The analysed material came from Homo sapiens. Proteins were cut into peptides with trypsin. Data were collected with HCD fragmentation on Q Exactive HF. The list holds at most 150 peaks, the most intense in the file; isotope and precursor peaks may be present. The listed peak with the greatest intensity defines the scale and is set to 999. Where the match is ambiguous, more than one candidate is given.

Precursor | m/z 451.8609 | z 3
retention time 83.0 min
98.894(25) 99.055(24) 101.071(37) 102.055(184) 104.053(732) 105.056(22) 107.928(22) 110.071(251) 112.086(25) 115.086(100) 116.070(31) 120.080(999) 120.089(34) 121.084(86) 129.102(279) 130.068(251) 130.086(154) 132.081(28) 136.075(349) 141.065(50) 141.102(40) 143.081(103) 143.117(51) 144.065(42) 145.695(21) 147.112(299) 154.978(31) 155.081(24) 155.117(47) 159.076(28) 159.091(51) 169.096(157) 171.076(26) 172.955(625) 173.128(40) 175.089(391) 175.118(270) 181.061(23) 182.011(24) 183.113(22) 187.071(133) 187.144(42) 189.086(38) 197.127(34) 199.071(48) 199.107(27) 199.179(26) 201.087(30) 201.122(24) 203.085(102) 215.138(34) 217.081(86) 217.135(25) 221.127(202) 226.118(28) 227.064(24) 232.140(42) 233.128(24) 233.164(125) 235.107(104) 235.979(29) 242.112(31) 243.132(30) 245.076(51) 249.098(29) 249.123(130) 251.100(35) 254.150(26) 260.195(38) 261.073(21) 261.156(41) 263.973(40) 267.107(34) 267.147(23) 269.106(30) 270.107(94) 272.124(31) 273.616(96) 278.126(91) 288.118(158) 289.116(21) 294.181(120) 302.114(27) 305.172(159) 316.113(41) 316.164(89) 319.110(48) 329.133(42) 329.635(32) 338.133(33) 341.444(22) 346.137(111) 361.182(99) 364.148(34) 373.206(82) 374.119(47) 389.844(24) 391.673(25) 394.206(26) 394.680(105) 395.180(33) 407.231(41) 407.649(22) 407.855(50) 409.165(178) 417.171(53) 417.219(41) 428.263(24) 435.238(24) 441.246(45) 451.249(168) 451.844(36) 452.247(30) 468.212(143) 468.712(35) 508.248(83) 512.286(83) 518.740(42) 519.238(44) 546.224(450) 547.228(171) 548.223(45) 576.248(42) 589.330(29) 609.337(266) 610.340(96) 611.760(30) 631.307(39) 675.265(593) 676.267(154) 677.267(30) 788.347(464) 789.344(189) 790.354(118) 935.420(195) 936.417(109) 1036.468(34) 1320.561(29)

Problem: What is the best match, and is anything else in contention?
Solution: MADTFLEHMCR
P(correct): 99%
Next best: none close

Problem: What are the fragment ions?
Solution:
- y1, 175.118
- y2, 278.126
- y3, 409.165
- y4, 546.224
- y4 2+, 273.616
- y5, 675.265
- y5 2+, 338.133
- y6, 788.347
- y6 2+, 394.680
- y7, 935.420
- y7 2+, 468.212
- y8, 1036.468
- y8 2+, 518.740
- y9 2+, 576.248
- y10 2+, 611.760
- b2, 203.085
- y5-H2O 2+, 329.133
- b5-H2O, 548.223
- a2, 175.089
- int. AD-CO, 159.076
- int. AD, 187.071
- int. DT-CO, 189.086
- int. DT-H2O, 199.071
- int. LE-CO, 215.138
- int. DT, 217.081
- int. TF-CO, 221.127
- int. FL-CO, 233.164
- int. LE, 243.132
- int. EH-H2O, 249.098
- int. TF, 249.123
- int. FL, 261.156
- int. EH, 267.107
- int. HM, 269.106
- int. ADT-H2O, 270.107
- int. ADT, 288.118
- int. DTF-H2O, 346.137
- int. DTF, 364.148
- imm E, 102.055
- imm M, 104.053
- imm H, 110.071
- imm R-NH3, 112.086
- imm F, 120.080
- imm M M+1, 105.056
- imm F M+1, 121.084
- y5-H2O 2+ M+1, 329.635
- y6 2+ M+1, 395.180
- y7 2+ M+1, 468.712
- y8 2+ M+1, 519.238
- y4 M+1, 547.228
- y5 M+1, 676.267
- y5 M+2, 677.267
- y6 M+1, 789.344
- y6 M+2, 790.354
- y7 M+1, 936.417

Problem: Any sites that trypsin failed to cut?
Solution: Count: 0.

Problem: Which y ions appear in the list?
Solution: y1, y2, y3, y4, y5, y6, y7, y8, y9 and y10.

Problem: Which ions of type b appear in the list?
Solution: b2.